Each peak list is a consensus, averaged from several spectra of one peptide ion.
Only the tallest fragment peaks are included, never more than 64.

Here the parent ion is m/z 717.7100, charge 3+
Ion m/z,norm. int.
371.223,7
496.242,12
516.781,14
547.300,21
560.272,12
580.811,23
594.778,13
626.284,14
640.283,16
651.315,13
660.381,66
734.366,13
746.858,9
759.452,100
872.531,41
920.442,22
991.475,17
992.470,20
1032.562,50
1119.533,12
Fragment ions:
* 547.30 = y5
* 660.38 = y6
* 759.45 = y7
* 872.53 = y8
* 1032.56 = y9
* 516.78 = y9^2
* 580.81 = y10^2
* 371.22 = b3
* 734.37 = b6
* 920.44 = b7
* 991.48 = b8
* 496.24 = b8^2
* 1119.53 = b9
* 560.27 = b9^2
* 640.28 = b10^2
* 992.47 = b8 13C
Candidates, best first:
- IKEFSEWAQC[+57.0215]IVLELASK [99%]
Elemental formula: C98H155N23O29S
Intensity explained: 90%

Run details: Source organism: Zea mays. Tandem mass spectra were obtained by CID.